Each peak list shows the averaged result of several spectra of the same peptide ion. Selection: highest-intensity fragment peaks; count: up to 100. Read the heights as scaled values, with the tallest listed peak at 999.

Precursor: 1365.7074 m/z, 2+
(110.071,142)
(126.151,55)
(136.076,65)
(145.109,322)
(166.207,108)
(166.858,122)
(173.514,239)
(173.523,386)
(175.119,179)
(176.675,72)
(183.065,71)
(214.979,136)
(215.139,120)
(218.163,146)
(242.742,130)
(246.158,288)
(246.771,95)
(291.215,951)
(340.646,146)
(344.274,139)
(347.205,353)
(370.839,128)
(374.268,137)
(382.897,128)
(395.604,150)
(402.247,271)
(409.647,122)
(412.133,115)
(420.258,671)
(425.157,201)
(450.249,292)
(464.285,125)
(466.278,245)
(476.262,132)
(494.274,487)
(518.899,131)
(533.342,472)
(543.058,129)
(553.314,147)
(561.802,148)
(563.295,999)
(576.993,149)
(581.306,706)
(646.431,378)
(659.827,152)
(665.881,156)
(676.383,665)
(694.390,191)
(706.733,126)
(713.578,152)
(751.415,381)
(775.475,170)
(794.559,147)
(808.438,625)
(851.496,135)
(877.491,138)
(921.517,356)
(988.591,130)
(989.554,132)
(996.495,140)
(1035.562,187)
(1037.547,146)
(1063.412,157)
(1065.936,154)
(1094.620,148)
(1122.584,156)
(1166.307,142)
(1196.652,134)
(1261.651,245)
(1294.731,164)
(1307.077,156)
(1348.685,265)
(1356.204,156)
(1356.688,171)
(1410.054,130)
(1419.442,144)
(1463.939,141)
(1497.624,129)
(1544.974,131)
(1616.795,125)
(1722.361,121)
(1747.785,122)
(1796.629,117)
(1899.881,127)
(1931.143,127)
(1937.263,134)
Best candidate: (+144.10)-TTFSLGGLNSSFINNEEELIEK(+144.10) (prob. 0.99)
Bond coverage: 17 of 21 | Residues whose order the peaks leave open: S11-F12, N14-E17
Assigned peaks: y1 at 291.22 | y2 at 420.26 | y3 at 533.34 | y4 at 646.43 | y5 at 775.48 | y9 at 1261.65 | b1 at 246.16 | b2 at 347.21 | b3 at 494.27 | b4 at 581.31 | b5 at 694.39 | b6 at 751.42 | b7 at 808.44 | b8 at 921.52 | b9 at 1035.56 | b10 at 1122.58 | b12 at 1356.69 | y2-H2O at 402.25 | b3-H2O at 476.26 | b4-H2O at 563.30 | b5-H2O at 676.38 | a1 at 218.16 | a3 at 466.28 | a4 at 553.31 | intact tag at 145.11

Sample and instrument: Organism(s): Plasmodium falciparum. The experiment used HCD for fragmentation.